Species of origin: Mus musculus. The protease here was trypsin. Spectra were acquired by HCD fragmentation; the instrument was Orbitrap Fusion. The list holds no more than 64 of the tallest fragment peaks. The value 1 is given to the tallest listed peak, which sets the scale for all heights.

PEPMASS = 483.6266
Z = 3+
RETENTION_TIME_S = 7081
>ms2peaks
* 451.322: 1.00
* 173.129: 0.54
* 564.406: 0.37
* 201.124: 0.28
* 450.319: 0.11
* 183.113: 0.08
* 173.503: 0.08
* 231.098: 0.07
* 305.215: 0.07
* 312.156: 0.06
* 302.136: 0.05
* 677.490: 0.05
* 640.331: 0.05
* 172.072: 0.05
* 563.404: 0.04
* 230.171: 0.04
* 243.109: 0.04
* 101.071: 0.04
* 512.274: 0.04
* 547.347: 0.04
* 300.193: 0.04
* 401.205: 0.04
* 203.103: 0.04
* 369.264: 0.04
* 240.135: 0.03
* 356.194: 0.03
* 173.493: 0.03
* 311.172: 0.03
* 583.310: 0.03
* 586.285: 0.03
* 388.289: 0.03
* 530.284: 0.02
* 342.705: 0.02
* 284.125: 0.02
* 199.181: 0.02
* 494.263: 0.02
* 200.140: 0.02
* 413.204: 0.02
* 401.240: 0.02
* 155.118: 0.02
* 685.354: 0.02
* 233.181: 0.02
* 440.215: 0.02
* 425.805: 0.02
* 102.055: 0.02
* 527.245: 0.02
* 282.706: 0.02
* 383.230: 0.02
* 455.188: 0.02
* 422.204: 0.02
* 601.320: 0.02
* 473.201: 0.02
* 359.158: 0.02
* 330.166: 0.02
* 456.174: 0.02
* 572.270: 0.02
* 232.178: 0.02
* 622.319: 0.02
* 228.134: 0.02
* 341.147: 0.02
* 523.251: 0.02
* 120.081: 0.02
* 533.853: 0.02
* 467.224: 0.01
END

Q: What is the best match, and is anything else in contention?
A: TVVTEAGNLLK[TMTpro] 99%

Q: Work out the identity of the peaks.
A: 102.055: imm. E, 172.072: internal GN, 173.129: a2, 183.113: b2-H2O, 200.140: internal NL-CO, 201.124: b2, 203.103: internal TE-CO, 228.134: internal NL, 231.098: internal TE, 243.109: internal AGN, 282.706: y2++, 284.125: internal TEA-H2O, 300.193: b3, 302.136: internal TEA, 305.215: cleaved tag, 312.156: internal VTE-H2O, 330.166: internal VTE, 356.194: internal AGNL, 359.158: internal TEAG, 383.230: b4-H2O, 401.205: internal VTEA, 401.240: b4, 451.322: y1, 512.274: b5-H2O, 530.284: b5, 564.406: y2, 583.310: b6-H2O, 601.320: b6, 640.331: b7-H2O, 677.490: y3

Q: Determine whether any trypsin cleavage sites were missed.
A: Count: 0.

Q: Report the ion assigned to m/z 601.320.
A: m/z 601.320: b6, the first 6 residues (TVVTEA), charge 1+.